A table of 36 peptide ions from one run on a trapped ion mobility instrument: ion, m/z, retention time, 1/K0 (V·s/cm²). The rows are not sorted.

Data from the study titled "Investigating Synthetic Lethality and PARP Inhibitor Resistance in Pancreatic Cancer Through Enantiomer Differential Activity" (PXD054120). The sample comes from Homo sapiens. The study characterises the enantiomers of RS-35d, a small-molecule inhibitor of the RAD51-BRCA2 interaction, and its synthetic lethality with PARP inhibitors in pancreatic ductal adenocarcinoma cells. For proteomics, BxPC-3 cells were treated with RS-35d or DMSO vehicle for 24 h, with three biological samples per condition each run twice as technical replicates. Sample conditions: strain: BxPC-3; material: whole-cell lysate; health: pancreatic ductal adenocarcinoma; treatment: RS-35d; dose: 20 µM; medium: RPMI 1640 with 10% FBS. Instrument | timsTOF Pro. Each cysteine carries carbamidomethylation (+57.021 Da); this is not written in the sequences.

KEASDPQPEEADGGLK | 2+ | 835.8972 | 16.4 min | 1.049
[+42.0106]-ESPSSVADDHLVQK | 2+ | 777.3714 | 18.2 min | 1.031
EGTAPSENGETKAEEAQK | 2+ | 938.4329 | 12.8 min | 1.077
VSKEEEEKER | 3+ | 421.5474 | 7.3 min | 0.753
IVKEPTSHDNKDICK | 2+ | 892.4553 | 12.0 min | 1.094
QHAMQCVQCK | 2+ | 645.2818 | 10.0 min | 0.919
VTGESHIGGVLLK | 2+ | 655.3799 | 25.1 min | 0.979
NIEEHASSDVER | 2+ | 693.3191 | 14.6 min | 0.964
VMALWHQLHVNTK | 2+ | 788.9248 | 29.5 min | 1.075
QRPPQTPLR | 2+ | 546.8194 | 14.0 min | 0.866
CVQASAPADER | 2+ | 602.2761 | 13.9 min | 0.885
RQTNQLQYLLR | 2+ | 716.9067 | 28.4 min | 1.015
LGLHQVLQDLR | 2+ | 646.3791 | 35.9 min | 0.990
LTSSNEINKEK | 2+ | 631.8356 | 11.5 min | 0.979
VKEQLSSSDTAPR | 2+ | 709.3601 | 14.3 min | 0.987
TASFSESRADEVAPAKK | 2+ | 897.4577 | 16.4 min | 1.150
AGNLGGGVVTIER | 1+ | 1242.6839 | 27.7 min | 1.247
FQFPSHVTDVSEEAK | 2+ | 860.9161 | 31.5 min | 1.094
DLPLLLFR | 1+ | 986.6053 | 53.4 min | 1.218
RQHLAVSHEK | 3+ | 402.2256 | 7.1 min | 0.727
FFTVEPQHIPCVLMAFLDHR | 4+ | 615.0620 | 56.4 min | 0.882
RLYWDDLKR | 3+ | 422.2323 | 24.4 min | 0.746
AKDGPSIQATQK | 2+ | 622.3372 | 12.0 min | 0.919
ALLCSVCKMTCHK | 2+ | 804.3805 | 37.3 min | 1.109
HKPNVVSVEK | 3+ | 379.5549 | 7.9 min | 0.756
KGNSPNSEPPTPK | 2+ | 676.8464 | 11.4 min | 0.967
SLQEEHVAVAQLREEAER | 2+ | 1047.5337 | 26.6 min | 1.189
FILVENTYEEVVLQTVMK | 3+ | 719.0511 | 59.3 min | 0.952
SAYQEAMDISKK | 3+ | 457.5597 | 22.3 min | 0.752
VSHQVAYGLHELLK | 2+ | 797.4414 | 28.3 min | 1.131
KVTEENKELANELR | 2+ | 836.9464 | 18.6 min | 1.055
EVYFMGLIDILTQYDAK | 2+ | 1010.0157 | 59.1 min | 1.204
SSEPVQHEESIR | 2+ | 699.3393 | 14.3 min | 0.995
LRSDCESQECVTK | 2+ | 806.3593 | 13.0 min | 1.027
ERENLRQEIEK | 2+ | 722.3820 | 14.5 min | 0.983
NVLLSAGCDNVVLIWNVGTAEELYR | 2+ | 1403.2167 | 57.8 min | 1.391